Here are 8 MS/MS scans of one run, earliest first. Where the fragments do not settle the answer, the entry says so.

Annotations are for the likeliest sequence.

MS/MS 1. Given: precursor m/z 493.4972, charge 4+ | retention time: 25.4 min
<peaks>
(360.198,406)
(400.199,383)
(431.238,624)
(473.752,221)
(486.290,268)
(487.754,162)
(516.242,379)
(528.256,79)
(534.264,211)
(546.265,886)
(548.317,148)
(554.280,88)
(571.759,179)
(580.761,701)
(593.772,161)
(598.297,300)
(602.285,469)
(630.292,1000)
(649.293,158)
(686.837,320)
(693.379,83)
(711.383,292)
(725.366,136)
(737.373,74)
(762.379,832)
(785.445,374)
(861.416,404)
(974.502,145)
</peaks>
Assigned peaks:
b4: 400.199
y7^2: 516.242
y8-18^2: 571.759
y8^2: 580.761
b6: 598.297
y9^2: 630.292
y10^2: 686.837
b7-18: 693.379
b7: 711.383
y5-17: 725.366
y11^2: 737.373
Top candidate: RGEGPTLVEC(+57.02)ETYRFR picked at isotope +1 90%
Backbone bonds with an ion: 6 of 15
Precursor neutral mass: 1969.960 Da (M+1 peak)

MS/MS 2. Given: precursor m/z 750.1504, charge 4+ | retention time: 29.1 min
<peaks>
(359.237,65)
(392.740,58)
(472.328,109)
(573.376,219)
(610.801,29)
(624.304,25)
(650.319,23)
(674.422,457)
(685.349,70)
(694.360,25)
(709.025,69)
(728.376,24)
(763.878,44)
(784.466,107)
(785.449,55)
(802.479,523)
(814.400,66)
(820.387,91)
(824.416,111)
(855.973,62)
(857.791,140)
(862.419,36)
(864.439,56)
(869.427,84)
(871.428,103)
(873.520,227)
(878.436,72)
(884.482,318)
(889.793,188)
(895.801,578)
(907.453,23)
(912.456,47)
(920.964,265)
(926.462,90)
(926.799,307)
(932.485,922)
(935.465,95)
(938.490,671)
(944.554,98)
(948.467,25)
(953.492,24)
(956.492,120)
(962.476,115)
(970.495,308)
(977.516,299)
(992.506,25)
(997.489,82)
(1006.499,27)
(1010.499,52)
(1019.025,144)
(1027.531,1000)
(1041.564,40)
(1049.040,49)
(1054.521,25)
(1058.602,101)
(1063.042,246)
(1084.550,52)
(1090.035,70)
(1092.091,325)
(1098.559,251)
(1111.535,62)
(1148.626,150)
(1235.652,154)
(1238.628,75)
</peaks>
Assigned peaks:
y3: 359.237
y7-18^2: 392.740
y4: 472.328
y5: 573.376
y6: 674.422
b18^3: 685.349
b19^3: 709.025
y7-18: 784.466
y7-17: 785.449
y7: 802.479
y16^2: 855.973
y23^3: 857.791
y8: 873.520
y17^2: 884.482
y24^3: 895.801
b16-17^2: 912.456
b16^2: 920.964
y25^3: 938.490
y9: 944.554
b17^2: 970.495
y18^2: 977.516
y19-18^2: 1019.025
b18^2: 1027.531
y10-17: 1041.564
b19-17^2: 1054.521
y10: 1058.602
b19^2: 1063.042
b20-17^2: 1090.035
y20^2: 1092.091
b20^2: 1098.559
y21^2: 1148.626
y22^2: 1235.652
Top candidate: ALQNTC(+71.04)LKTWGGRPENVNAAQTTLLAR 85%
Backbone bonds with an ion: 18 of 26
Precursor neutral mass: 2996.572 Da

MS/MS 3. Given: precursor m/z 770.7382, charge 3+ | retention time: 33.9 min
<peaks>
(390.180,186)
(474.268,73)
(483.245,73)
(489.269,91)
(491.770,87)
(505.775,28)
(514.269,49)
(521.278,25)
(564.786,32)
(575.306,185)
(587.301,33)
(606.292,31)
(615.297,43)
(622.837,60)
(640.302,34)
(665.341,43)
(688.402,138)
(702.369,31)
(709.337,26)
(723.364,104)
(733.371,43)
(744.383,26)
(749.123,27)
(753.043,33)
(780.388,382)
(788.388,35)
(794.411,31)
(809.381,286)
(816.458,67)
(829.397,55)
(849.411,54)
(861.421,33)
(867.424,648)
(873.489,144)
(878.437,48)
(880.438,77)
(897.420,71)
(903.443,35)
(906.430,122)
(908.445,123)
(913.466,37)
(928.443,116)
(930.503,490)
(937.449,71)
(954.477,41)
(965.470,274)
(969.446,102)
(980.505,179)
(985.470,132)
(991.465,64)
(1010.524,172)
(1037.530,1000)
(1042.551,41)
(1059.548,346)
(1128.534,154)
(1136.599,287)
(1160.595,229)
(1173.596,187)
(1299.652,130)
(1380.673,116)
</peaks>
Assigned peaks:
y5: 489.269
b8^2: 505.775
b9^2: 587.301
b11^2: 665.341
y7: 723.364
y8: 780.388
y9-18: 849.411
y9: 867.424
y10: 980.505
b8: 1010.524
y11: 1037.530
y12: 1136.599
b9: 1173.596
y13: 1299.652
Top candidate: NKKIDTFYYVGLSGFSVGGEK picked at isotope +1 90%
Backbone bonds with an ion: 8 of 20
Precursor neutral mass: 2309.193 Da (M+1 peak)

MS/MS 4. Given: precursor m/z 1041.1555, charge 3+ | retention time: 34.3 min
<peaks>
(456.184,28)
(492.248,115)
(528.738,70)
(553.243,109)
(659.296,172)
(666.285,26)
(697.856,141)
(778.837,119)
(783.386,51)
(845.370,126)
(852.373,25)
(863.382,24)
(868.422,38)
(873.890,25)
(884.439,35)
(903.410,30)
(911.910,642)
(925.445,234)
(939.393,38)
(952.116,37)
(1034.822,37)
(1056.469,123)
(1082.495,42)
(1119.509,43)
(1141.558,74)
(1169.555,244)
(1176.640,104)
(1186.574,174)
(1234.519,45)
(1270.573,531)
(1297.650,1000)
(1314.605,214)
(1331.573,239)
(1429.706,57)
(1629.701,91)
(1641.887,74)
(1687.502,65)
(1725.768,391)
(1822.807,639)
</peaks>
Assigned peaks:
y4: 492.248
b9^2: 528.738
internal-PPGWD: 553.243
b6: 659.296
b12^2: 697.856
y7: 783.386
b7: 845.370
y16^2: 863.382
y8: 884.439
y17^2: 911.910
b16^2: 925.445
p-17^3: 1034.822
b9: 1056.469
a10: 1141.558
b10: 1169.555
y12: 1270.573
b11: 1297.650
b24^2: 1314.605
y16: 1725.768
y17: 1822.807
Top candidate: LGC(+57.02)RGDWPNIKPPGWDPSSDTGPHPQFT picked at isotope +2 90%
Backbone bonds with an ion: 10 of 27
Precursor neutral mass: 3120.445 Da (M+2 peak)

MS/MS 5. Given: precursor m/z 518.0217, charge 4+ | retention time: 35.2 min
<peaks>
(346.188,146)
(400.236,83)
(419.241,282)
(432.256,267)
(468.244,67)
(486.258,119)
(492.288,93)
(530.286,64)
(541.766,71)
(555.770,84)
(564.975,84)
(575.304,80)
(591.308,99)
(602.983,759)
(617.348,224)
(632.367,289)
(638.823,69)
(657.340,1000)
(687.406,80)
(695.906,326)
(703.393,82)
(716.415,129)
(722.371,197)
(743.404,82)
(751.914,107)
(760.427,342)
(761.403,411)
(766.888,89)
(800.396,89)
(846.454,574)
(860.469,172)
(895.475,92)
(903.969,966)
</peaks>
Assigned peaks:
y15^3: 602.983
y6: 632.367
y16^3: 657.340
y12-17^2: 687.406
y12^2: 695.906
y7-18: 743.404
y13-17^2: 751.914
y13^2: 760.427
y7: 761.403
y14^2: 846.454
y8: 860.469
y15^2: 903.969
Top candidate: VYDD(+57.02)EVRKFVESLGVEK 50%; else VYD(+57.02)DEVRKFVESLGVEK 10%; else VYDDE(+57.02)VRKFVESLGVEK 10%
These differ only in where the modification sits.
Precursor neutral mass: 2068.058 Da

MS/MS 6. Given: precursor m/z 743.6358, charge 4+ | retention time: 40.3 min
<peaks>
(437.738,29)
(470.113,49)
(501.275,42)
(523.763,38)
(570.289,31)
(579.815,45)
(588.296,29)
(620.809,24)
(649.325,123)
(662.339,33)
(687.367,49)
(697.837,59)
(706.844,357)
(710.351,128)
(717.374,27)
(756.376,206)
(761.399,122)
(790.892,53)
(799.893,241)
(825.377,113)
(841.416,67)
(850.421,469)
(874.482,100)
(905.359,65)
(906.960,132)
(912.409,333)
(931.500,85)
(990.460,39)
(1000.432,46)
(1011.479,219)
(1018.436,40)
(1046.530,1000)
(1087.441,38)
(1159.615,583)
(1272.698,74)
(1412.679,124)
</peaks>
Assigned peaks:
b8^2: 437.738
b10^2: 523.763
y10^2: 570.289
y11^2: 620.809
y12^2: 649.325
y13-17^2: 697.837
y6: 710.351
b7: 761.399
y15-17^2: 790.892
y7: 825.377
y16-17^2: 841.416
b8: 874.482
y8: 912.409
b9: 931.500
y9: 1011.479
b10: 1046.530
b11: 1159.615
b12: 1272.698
Top candidate: DGYGRLVLGDIITSVNGTKVSN(+0.98)GSDLYR picked at isotope +1 90%
Backbone bonds with an ion: 13 of 27
Precursor neutral mass: 2970.514 Da (M+1 peak)

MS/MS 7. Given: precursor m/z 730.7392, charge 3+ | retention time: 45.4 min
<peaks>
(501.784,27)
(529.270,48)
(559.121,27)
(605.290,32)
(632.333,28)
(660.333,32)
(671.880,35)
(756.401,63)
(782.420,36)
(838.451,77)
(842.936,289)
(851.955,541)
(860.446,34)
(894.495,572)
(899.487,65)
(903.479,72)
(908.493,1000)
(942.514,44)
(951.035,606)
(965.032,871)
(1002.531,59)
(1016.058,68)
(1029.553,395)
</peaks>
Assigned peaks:
b5: 529.270
b13^2: 671.880
b8: 756.401
b17-18^2: 842.936
b17^2: 851.955
b18-18^2: 899.487
b9: 903.479
b18^2: 908.493
b19^2: 965.032
b10: 1002.531
b20^2: 1029.553
Top candidate: ISRGDGGLFVLAREGSSLLEL picked at isotope +1 90%
Backbone bonds with an ion: 9 of 20
Precursor neutral mass: 2189.196 Da (M+1 peak)

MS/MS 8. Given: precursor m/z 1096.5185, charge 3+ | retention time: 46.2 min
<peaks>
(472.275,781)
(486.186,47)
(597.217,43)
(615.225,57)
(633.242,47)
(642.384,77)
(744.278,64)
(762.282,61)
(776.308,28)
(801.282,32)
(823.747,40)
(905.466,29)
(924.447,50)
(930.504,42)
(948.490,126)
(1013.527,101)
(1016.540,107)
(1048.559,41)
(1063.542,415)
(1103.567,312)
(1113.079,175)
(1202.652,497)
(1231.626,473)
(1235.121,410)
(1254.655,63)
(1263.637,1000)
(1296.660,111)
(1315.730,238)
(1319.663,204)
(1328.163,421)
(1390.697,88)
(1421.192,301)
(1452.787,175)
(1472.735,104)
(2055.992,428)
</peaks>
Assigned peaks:
y4: 472.275
b5-18: 486.186
b6-18: 615.225
b6: 633.242
y6: 642.384
b7-18: 744.278
b7: 762.282
b8-18: 801.282
y17^2: 948.490
y9: 1016.540
y19^2: 1063.542
y10: 1103.567
y20^2: 1113.079
y11: 1202.652
y22^2: 1235.121
y23^2: 1263.637
y12: 1315.730
y24-17^2: 1319.663
y24^2: 1328.163
y26^2: 1421.192
y13: 1452.787
Top candidate: ESETGEEGPM(+15.99)VTESDIQHIVSSWTGIPVEK 90%
Backbone bonds with an ion: 14 of 29
Precursor neutral mass: 3286.534 Da
Specificity: one end was not made by the enzyme

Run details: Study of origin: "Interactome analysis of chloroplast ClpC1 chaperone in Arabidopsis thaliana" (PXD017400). Species sampled: Arabidopsis thaliana. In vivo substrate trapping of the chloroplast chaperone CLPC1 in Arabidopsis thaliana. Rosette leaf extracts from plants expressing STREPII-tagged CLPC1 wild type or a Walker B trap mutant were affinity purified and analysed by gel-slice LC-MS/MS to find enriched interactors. Sample conditions: material: rosette leaf, StrepTactin affinity eluate. Cleavage enzyme: trypsin. Data were collected on Q Exactive.